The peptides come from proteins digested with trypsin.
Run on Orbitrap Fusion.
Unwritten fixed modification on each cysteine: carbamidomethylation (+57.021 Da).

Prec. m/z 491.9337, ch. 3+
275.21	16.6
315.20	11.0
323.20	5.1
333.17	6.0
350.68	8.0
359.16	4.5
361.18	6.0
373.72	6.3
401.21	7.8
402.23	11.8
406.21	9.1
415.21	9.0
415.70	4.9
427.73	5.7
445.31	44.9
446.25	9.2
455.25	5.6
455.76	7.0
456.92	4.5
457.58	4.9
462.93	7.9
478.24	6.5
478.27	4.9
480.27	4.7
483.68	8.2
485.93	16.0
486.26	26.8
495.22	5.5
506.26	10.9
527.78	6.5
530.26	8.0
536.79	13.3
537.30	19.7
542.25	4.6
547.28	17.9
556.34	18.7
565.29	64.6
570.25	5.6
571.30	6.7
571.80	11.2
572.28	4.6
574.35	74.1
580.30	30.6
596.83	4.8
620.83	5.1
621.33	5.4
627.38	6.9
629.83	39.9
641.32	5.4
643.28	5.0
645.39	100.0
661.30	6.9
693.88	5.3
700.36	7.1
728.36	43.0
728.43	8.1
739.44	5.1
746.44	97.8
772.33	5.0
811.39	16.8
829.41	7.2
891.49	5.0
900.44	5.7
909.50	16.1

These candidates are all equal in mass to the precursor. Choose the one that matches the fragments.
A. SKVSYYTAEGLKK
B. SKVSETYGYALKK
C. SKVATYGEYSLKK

Answer: A (SKVSYYTAEGLKK). Number of matched b and y ions: 20 for A, 7 for B and 5 for C.

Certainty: 99%
Identified fragments: {"275.21": "y2", "315.20": "b3", "323.20": "y6²⁺", "359.16": "int TAEG", "373.72": "y7²⁺", "402.23": "b4", "406.21": "b7-H2O²⁺", "415.21": "b7²⁺", "445.31": "y4", "446.25": "y8-H2O²⁺", "455.25": "y8²⁺", "462.93": "y12³⁺", "478.27": "int KVSY", "485.93": "p-H2O³⁺", "486.26": "p-NH3³⁺", "527.78": "y9-H2O²⁺", "536.79": "y9²⁺", "547.28": "b5-H2O", "556.34": "y5-H2O", "565.29": "b5", "571.30": "y10-H2O²⁺", "571.80": "y10-NH3²⁺", "574.35": "y5", "580.30": "y10²⁺", "620.83": "y11-H2O²⁺", "621.33": "y11-NH3²⁺", "627.38": "y6-H2O", "629.83": "y11²⁺", "645.39": "y6", "693.88": "y12²⁺", "700.36": "a6", "728.36": "b6", "728.43": "y7-H2O", "746.44": "y7", "811.39": "b7-H2O", "829.41": "b7", "891.49": "y8-H2O", "900.44": "b8", "909.50": "y8"}